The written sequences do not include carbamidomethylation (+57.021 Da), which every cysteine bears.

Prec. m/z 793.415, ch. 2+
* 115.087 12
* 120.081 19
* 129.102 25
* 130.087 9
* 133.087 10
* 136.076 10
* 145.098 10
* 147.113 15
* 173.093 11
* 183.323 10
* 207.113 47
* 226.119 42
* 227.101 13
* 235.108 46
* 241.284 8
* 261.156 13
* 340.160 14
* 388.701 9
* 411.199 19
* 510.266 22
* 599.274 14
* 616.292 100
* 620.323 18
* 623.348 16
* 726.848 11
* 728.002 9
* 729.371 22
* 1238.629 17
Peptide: SFIPQNAVIPEENK 90%
Backbone bonds with an ion: 6 of 13 | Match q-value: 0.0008 | Source protein: Histone deacetylase interacting domain-containing protein (H312_01200, A0A059F2W9) | Protein positions: 91-104 | Measured neutral mass: 1584.815 Da
Identified fragments:
  616.292 y5
  207.113 a2
  235.108 b2
  226.119 internal-PQ
  129.102 y1-H2O
  510.266 internal-PQNAV
  729.371 y6
  120.081 F immonium
  411.199 internal-PQNA
  1238.629 y11
  623.348 internal-PQNAVI
  147.113 y1
  340.160 internal-PQN
  599.274 y5-NH3
  227.101 internal-PE
  261.156 y2
  130.087 y1-NH3

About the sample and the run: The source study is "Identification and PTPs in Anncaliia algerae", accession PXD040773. The analysed material came from Anncaliia algerae. Sample conditions: material: purified polar tubes from germinated spores; extract: total extract: 2.5% SDS with 100 mM DTT. Protein digestion was performed with trypsin. Spectra were acquired by HCD fragmentation; the instrument was Q Exactive HF.